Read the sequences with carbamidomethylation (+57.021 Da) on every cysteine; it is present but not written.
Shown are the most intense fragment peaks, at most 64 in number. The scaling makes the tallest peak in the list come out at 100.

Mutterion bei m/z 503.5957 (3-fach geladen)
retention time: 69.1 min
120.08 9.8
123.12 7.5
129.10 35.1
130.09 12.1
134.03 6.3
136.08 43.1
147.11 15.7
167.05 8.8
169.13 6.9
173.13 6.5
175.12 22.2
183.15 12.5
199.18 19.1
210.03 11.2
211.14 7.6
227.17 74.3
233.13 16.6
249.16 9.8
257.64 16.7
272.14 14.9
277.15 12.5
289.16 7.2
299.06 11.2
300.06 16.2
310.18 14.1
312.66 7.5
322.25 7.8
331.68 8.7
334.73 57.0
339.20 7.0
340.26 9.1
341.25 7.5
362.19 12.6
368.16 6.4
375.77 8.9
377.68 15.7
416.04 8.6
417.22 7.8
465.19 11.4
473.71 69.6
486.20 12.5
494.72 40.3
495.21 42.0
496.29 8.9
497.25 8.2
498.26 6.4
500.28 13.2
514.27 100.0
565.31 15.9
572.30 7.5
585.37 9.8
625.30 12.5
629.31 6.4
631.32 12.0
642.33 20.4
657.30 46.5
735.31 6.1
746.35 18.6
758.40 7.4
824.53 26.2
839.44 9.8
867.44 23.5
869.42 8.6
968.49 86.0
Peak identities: none made
Top hit: none found
Neutral mass: 1507.765 Da

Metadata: Species in the dataset: Homo sapiens and Mus musculus. The enzyme used for digestion was trypsin. Instrument for these spectra: Q Exactive.